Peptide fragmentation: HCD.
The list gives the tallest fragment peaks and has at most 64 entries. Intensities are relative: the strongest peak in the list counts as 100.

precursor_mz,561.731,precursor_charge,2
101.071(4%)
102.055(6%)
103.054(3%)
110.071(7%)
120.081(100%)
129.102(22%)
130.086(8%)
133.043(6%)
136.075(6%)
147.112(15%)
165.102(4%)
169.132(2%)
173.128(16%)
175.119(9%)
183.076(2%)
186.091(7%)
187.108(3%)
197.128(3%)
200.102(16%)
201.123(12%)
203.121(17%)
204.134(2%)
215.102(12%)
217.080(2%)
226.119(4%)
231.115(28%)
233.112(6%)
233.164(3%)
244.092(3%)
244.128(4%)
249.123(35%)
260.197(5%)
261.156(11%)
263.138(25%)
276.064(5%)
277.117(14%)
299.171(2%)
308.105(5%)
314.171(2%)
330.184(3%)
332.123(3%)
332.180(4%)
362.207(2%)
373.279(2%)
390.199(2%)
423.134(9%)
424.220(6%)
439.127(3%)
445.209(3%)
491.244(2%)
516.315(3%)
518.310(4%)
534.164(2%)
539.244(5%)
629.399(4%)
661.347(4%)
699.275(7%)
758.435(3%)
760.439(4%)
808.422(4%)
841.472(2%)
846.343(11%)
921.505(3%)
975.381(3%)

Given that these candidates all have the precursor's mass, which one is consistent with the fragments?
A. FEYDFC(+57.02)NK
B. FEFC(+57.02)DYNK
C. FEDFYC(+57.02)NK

The answer is B. Matches (b and y ions) = 5 for A, 8 for B and 5 for C.

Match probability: 0.99
Labelled peaks:
147.11,y1
261.16,y2
424.22,y3
539.24,y4
699.28,y5
846.34,y6
975.38,y7
277.12,b2
129.10,y1-H2O
130.09,y1-NH3
244.13,y2-NH3
249.12,a2
276.06,internal C(+57.02)D
308.11,internal FC(+57.02)
423.13,internal FC(+57.02)D
439.13,internal C(+57.02)DY
102.06,immonium E
120.08,immonium F
133.04,immonium C(cam)
136.08,immonium Y